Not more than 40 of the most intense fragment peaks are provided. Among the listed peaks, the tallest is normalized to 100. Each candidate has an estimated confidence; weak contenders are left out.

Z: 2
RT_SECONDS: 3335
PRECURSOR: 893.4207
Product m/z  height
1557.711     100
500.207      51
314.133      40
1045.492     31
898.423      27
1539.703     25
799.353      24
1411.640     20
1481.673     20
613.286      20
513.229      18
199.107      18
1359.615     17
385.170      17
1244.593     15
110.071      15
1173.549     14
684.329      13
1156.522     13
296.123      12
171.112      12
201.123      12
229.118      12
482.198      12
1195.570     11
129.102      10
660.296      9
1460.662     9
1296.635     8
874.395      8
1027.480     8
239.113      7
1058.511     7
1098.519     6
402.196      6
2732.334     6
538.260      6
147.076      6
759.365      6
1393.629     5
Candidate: LDPTDAQFVDAIHTDAG
How sure: 0.99
Modifications: none
Formula: C77H116N20O29
Error: +2.9 ppm
Share of listed intensity explained: 82%
Cleavages seen: 12 of 16
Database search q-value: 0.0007
Protein match: Pancreatic triacylglycerol lipase (Pnlip, Q6P8U6)
Location: 208-224
Organism: Mus musculus
Measured neutral mass: 1784.827 Da
Explained peaks: 110.07 imm(H) | 147.08 y2 | 171.11 internal-PT-CO | 199.11 internal-PT | 201.12 a2 | 229.12 b2 | 239.11 internal-HT | 296.12 internal-DPT-H2O | 314.13 internal-DPT | 385.17 internal-PTDA | 482.20 y5-H2O | 500.21 y5 | 513.23 internal-PTDAQ | 613.29 b6 | 660.30 internal-PTDAQF | 684.33 y7 | 799.35 y8 | 898.42 y9 | 1027.48 y10-H2O | 1045.49 y10 | 1156.52 b11-NH3 | 1173.55 b11 | 1244.59 y12 | 1359.62 y13 | 1460.66 y14 | 1539.70 y15-H2O | 1557.71 y15

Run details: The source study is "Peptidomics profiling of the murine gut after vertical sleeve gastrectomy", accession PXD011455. Organism of origin: Mus musculus. Sample conditions: extract: 80% acetonitrile supernatant, HLB solid phase extraction, reduced and alkylated peptides. Data were acquired on peptides that had not been treated with a protease. Note that the instrument was Q Exactive.